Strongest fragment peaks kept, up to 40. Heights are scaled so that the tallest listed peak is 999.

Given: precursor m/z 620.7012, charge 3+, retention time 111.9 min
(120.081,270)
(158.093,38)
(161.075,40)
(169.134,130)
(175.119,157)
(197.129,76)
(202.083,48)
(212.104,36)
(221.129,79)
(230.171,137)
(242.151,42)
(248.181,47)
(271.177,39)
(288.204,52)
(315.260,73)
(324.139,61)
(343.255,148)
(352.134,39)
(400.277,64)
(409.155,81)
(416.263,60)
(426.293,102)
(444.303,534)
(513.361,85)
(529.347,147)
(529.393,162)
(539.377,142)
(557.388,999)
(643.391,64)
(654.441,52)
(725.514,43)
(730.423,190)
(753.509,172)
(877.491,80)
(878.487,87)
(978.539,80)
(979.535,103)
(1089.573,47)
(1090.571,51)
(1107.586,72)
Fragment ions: 120.081 F immonium, 158.093 y1-17, 169.134 int PV-28, 175.119 y1, 197.129 int PV, 202.083 int SN, 230.171 cleaved tag, 242.151 int LQ, 271.177 y2-17, 288.204 y2, 315.260 a1, 343.255 b1, 416.263 y3, 426.293 b2-18, 444.303 b2, 529.347 y4, 529.393 a3, 539.377 b3-18, 557.388 b3, 643.391 y5, 654.441 b4, 725.514 a5, 730.423 y6, 753.509 b5, 877.491 y7, 878.487 y7 13C, 978.539 y8, 1089.573 y9-18, 1090.571 y9-18 13C, 1107.586 y9
Best candidate: [+229.1629]-ITIPVQ[+0.9840]TFSNLQIR [0.95]
PTMs: a TMT 6/10/11-plex tag on the N-terminus and deamidation on Q6
Intensity explained: 87%
Bonds covered: 13 of 13
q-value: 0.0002
Species: Mus musculus
Order not fixed by the main ion series: none

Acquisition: In terms of species, the sample is from Mus musculus. Experimental condition: material: spinal cord, Triton X-100 insoluble fraction; extract: 0.5% Triton X-100 insoluble fraction. The proteins had been digested by trypsin. Spectra from Orbitrap Fusion Lumos.